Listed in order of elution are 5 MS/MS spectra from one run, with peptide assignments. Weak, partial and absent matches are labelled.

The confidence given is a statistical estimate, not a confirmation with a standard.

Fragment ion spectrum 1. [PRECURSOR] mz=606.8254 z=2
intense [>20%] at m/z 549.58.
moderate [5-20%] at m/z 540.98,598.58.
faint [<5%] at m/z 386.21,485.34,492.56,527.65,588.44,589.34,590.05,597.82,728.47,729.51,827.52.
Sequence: DNRVPQLTNR
Posterior probability: 85%
Not ruled out: something unlisted, probability 15%
Modifications: none; Observed mass: 1211.636 Da; Order taken from the database: N2-R3, P5-R10
Peak assignments: y6 728.47, y7 827.52, y9²⁺ 549.58, precursor-H2O²⁺ 597.82, y6 isotope 729.51

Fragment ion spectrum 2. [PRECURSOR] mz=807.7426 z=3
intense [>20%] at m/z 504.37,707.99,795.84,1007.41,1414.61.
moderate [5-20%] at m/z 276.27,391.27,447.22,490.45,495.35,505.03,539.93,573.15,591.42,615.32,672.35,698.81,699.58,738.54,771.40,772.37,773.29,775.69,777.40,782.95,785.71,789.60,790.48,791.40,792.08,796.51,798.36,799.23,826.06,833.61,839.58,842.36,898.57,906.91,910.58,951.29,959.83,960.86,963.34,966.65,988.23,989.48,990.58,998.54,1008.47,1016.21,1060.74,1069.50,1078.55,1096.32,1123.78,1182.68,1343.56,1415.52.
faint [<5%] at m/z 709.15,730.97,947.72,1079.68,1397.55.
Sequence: VIAYGPGLTN(deam)GNANAPATFTVDTR
Posterior probability: 75%
Not ruled out: VIAYGPGLTNGN(deam)ANAPATFTVDTR, probability 15%
The peaks do not settle the modification site.
Observed mass: 2420.206 Da
Peak assignments (first sequence): y2 276.27, y3 391.27, y4 490.45, y5 591.42, y6 738.54, y7 839.58, y8 910.58, y9 1007.41, y10 1078.55, y10²⁺ 539.93, y15²⁺ 775.69, y16²⁺ 826.06, y19²⁺ 959.83, y20²⁺ 988.23, y21²⁺ 1069.50, b4 447.22, b5 504.37, b8 771.40, b13²⁺ 615.32, b14 1343.56, b14²⁺ 672.35, b15 1414.61, b15²⁺ 707.99, b17²⁺ 792.08, b18²⁺ 842.36, b20²⁺ 966.65, b21²⁺ 1016.21, b17-H2O²⁺ 782.95, b18-H2O²⁺ 833.61, y21-H2O²⁺ or y10-H2O 1060.74, b8 isotope 772.37, y9 isotope 1008.47, y10 isotope 1079.68, b15 isotope 1415.52

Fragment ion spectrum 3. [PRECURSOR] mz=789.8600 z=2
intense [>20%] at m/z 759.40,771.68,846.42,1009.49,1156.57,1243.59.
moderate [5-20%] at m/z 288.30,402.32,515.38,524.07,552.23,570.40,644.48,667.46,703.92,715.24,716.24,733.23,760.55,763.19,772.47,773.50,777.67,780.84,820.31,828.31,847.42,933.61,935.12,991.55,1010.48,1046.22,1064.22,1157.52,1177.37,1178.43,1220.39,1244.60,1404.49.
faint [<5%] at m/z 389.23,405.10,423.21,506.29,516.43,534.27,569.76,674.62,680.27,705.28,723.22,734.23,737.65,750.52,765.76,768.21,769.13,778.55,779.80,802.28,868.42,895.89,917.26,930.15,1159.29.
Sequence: N(deam)GYSFYSDELNLR
Posterior probability: 99%
Modifications: deamidation on N1; Protein: Fibropellin-1 (A0A8W8JHD7); Observed mass: 1577.705 Da; Order taken from the database: N1-G2
Peak assignments: y2 288.30, y3 402.32, y4 515.38, y5 644.48, y6 759.40, y7 846.42, y8 1009.49, y9 1156.57, y10 1243.59, y11²⁺ 703.92, b4 423.21, b6 733.23, b7 820.31, b10 1177.37, b12 1404.49, y8-H2O 991.55, b4-H2O 405.10, b5-H2O 552.23, b6-H2O 715.24, b7-H2O 802.28, b8-H2O 917.26, a6 705.28, precursor-H2O²⁺ 780.84, y4 isotope 516.43, b6 isotope 734.23, y6 isotope 760.55, y7 isotope 847.42, y8 isotope 1010.48, y9 isotope 1157.52, b10 isotope 1178.43, y10 isotope 1244.60

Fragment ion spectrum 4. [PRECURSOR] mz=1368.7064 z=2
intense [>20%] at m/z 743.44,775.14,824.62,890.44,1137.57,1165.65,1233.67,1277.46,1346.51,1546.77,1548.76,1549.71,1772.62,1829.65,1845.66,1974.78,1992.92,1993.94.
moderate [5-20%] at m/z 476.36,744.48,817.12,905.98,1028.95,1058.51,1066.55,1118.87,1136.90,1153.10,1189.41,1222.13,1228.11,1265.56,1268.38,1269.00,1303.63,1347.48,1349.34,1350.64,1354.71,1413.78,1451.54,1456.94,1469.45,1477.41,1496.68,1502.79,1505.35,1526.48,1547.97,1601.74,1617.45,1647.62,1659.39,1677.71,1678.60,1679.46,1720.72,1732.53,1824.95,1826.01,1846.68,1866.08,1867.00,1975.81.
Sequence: LVDEDEPLFMSLIDDLFPGITLDK via the M+1 peak
Posterior probability: 90%
Modifications: none; Observed mass: 2735.398 Da (M+1 peak); Order taken from the database: L1-L8, S11-L12, D14-L16, P18-I20, T21-K24
Peak assignments: y4 476.36, y7 743.44, y8 890.44, y11 1233.67, y12 1346.51, y14 1546.77, y15 1677.71, y16 1824.95, b9 1058.51, b10 1189.41, b13 1502.79, b16 1845.66, b17 1992.92, b17-H2O 1974.78, y7 isotope 744.48, y12 isotope 1347.48, y14 isotope 1547.97, y15 isotope 1678.60, y16 isotope 1826.01, b16 isotope 1846.68, b17-H2O isotope 1975.81, b17 isotope 1993.94

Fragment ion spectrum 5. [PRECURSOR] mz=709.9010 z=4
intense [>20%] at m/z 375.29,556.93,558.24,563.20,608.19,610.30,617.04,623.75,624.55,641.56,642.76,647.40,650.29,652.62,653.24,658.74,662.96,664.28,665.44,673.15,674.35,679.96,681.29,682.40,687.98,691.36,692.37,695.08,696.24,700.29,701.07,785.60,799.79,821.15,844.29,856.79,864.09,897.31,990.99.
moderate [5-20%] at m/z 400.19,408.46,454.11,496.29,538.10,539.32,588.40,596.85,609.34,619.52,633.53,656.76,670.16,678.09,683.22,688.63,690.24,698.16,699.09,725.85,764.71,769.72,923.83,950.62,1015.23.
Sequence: VVAVIGAVVDVQFDDALPQILN(deam)ALEVK
Posterior probability: 65%
Not ruled out: VVAVIGAVVDVQFDDALPQ(deam)ILNALEVK, probability 10%; something unlisted, probability 25%
The peaks do not settle the modification site.
Observed mass: 2835.575 Da
Peak assignments (first sequence): y3 375.29, y15²⁺ 844.29, y18²⁺ 1015.23, b6 539.32, b7 610.30, b15²⁺ 764.71, b17²⁺ 856.79

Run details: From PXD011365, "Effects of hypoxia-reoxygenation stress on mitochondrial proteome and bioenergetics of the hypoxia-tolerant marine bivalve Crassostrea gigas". The origin of the sample is Magallana gigas. Sample details: material: gill mitochondria. Digestion protease: trypsin. Fragmentation mode: CID. Fragment m/z values are accurate only to about 0.5.